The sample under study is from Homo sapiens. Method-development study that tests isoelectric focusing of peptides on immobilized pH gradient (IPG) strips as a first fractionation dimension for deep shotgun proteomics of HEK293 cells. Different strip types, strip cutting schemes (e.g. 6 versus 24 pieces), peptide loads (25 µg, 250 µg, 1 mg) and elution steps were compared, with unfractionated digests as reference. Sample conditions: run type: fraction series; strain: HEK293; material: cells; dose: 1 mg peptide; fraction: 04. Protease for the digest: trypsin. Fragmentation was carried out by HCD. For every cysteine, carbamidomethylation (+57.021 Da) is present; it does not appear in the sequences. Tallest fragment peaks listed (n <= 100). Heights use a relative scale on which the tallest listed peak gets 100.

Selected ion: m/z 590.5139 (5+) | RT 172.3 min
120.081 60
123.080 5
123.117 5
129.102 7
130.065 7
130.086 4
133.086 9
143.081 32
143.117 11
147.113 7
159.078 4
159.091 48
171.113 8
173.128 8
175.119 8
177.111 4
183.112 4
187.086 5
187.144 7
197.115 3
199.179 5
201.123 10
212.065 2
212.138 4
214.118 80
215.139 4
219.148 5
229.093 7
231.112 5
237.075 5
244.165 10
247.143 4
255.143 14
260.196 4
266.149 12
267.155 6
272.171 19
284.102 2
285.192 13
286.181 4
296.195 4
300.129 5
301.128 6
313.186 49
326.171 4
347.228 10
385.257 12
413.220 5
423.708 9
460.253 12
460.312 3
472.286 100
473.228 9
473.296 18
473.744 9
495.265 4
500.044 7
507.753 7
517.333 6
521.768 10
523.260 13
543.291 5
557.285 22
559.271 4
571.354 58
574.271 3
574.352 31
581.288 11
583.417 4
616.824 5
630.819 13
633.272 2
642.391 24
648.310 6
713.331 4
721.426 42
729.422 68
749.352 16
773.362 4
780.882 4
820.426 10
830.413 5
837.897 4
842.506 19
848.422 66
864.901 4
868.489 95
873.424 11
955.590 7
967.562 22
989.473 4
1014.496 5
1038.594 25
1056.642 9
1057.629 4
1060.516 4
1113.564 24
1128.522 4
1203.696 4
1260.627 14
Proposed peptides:
* VTGQHPEVPPAFWNNAFTLLSAVSLPR	near certain
Mods: none
Chemical formula: C137H206N36O37
Monoisotopic mass: 2947.5345 Da
Cleavages seen: 20 of 26
From protein: Nucleolar complex protein 4 homolog (NOC4L, Q9BVI4)
Residues: 195-221
Organism: Homo sapiens
Assignments:
175.119	y1
272.171	y2
385.257	y3
472.286	y4
571.354	y5
286.181	y5(2+)
642.391	y6
729.422	y7
842.506	y8
955.590	y9
1056.642	y10
1203.696	y11
201.123	b2
523.260	b5
749.352	b7
848.422	b8
521.768	b10(2+)
1113.564	b11
557.285	b11(2+)
1260.627	b12
630.819	b12(2+)
780.882	b14(2+)
837.897	b15(2+)
873.424	b16(2+)
255.143	y2-NH3
313.186	y6-NH3(2+)
183.112	b2-H2O
830.413	b8-H2O
864.901	b16-NH3(2+)
173.128	a2
495.265	a5
820.426	a8
143.117	AV-CO internal
159.078	TG internal
171.113	AV internal
187.144	TL-CO internal
215.139	TL internal
229.093	NN internal
266.149	PPA internal
300.129	NNA internal
301.128	WN internal
326.171	PEV internal
413.220	PPAF internal
120.081	immonium F
159.091	immonium W